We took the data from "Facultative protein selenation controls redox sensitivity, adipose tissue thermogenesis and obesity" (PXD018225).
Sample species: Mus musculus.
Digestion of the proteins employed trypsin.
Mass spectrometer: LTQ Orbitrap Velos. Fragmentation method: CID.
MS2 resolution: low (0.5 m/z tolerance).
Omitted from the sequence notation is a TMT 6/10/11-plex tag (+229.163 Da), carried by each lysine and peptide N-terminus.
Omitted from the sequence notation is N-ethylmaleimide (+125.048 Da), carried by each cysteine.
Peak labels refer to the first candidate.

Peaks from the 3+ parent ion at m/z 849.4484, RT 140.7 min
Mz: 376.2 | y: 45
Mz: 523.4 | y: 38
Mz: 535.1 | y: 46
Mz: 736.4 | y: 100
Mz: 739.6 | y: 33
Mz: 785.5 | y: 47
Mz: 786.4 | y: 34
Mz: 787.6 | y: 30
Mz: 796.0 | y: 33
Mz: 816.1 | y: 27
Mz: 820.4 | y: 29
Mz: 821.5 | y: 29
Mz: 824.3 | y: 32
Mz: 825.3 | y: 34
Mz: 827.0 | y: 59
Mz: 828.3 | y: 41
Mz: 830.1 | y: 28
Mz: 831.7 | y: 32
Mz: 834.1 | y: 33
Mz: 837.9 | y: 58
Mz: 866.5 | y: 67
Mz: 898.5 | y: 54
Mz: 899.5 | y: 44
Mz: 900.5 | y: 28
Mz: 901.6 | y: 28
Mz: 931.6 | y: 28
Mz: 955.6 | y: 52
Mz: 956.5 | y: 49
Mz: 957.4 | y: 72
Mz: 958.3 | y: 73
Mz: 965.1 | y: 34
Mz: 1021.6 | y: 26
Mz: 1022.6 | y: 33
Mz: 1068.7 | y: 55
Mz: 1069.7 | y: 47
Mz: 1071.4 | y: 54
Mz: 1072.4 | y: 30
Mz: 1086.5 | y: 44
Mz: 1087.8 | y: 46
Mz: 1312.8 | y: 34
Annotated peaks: 376.2 y1, 523.4 y2, 957.4 y6, 1071.4 y7, 825.3 y12++, 898.5 b6, 955.6 b7, 1068.7 b8, 1312.8 b10, 1086.5 b17++, 816.1 y12-H2O++, 785.5 b5 or y4, 1069.7 b8 iso1, 1072.4 y7 iso1
Possible sequences:
  LLTDILGIEDYNGDM[Oxidation]DFK: 0.99
Modifications: oxidation on M15; Elemental formula: C108[13C]8H182N22[15N]2O37S; Precursor error: +8.1 ppm; Matched intensity: 37%; Bond coverage: 8 of 17; Protein: Polyribonucleotide nucleotidyltransferase 1, mitochondrial (Pnpt1, Q8K1R3); Location: 529-546; Order not fixed by the main ion series: L1-L6, E9-D10, G13-D16